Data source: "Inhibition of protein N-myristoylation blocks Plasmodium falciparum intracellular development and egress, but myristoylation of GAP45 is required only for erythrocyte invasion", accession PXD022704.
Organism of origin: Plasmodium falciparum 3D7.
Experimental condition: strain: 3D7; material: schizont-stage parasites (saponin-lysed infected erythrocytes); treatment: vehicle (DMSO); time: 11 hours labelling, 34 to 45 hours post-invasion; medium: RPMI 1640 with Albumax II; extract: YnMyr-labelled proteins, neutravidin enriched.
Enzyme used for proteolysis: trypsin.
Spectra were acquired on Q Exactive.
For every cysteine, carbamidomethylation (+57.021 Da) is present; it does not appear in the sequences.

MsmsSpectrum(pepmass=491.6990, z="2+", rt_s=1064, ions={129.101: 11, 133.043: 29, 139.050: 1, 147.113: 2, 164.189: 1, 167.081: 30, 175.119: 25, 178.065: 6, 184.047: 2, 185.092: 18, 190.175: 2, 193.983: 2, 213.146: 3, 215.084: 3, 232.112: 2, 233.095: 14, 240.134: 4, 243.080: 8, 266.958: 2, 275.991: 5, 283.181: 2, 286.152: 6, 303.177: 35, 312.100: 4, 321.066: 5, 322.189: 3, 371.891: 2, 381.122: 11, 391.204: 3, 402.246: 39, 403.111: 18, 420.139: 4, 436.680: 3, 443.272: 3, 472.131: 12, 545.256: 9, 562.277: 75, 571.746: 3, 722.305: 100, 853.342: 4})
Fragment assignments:
| m/z | ion |
|---|---|
| 722.305 | y5 |
| 562.277 | y4 |
| 402.246 | y3 |
| 303.177 | y2 |
| 133.043 | immonium C(cam) |
| 175.119 | y1 |
| 403.111 | b3-H2O |
| 233.095 | a2 |
| 545.256 | y4-NH3 |
| 243.080 | b2-H2O |
| 286.152 | y2-NH3 |
| 321.066 | int(CC) |
| 853.342 | y6 |
| 420.139 | int(CCV) |
Proposed peptide: EMCCVQR
How sure: secure
Molecular formula: C36H63N13O13S3
Calculated monoisotopic mass: 981.3830 Da
Error: +0.4 ppm
Bonds covered: 6 of 6
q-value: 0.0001
Order not fixed by the main ion series: none